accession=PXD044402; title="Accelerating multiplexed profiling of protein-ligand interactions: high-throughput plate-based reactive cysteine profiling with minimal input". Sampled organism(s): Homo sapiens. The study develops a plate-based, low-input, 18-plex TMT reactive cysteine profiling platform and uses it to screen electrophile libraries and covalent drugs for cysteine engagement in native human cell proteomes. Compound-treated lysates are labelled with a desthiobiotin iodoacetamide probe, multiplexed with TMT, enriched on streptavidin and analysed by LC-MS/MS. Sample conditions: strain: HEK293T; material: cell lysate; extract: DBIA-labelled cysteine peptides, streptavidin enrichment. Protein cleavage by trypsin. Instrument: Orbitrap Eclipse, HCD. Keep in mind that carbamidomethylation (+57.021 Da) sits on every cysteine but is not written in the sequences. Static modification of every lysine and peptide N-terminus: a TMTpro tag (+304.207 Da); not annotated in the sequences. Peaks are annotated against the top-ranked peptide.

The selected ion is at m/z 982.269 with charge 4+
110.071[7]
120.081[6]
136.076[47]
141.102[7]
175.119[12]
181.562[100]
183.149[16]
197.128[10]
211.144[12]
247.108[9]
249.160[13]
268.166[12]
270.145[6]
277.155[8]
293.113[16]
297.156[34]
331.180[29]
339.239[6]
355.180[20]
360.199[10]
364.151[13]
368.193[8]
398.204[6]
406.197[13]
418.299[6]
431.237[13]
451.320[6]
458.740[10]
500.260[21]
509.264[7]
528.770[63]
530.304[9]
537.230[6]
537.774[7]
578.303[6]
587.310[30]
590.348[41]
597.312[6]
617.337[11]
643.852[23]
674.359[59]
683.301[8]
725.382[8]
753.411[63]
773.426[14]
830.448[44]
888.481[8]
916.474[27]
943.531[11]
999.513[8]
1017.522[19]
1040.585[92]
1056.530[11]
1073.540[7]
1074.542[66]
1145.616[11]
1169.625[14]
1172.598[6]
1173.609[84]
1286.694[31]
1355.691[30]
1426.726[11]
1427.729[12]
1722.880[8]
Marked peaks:
m/z 175.119: y1
m/z 360.199: y4
m/z 431.237: y5
m/z 530.304: y6
m/z 617.337: y7
m/z 674.359: y8
m/z 773.426: y9
m/z 830.448: y10
m/z 943.531: y11
m/z 1040.585: y12
m/z 1169.625: y13
m/z 1355.691: y15
m/z 1426.726: y16
m/z 1722.880: y19
m/z 590.348: b3
m/z 753.411: b4
m/z 916.474: b5
m/z 1017.522: b6
m/z 1074.542: b7
m/z 1173.609: b8
m/z 1286.694: b9
m/z 999.513: b6-H2O
m/z 1056.530: b7-H2O
m/z 888.481: a5
m/z 1145.616: a8
m/z 183.149: int PL-CO
m/z 211.144: int PL
m/z 249.160: int IY-CO
m/z 268.166: int PLG
m/z 270.145: int TPA
m/z 277.155: int IY
m/z 293.113: int YE
m/z 297.156: int PAQ
m/z 364.151: int YEA
m/z 368.193: int PAQA
m/z 398.204: int QTPA
m/z 406.197: int IYE
m/z 136.076: imm Y
m/z 1427.729: y16 iso1
Suggested sequence: GLDYYTGVIYEAVLLQTPAQAGEEPLGVGSVAAGGR 0.98
Modifications: only the fixed ones
Formula: C170[13C]7H278N42[15N]2O56
Calculated mass: 3925.0434 Da
Bond coverage: 21 of 35
Protein match: Histidine--tRNA ligase, cytoplasmic (HARS1, P12081)
Protein positions: 327-362
Observed mass: 3925.047 Da
Stretches of unproven order: G1-D3, Y10-T17, P18-Q20, G22-E23, A33-G35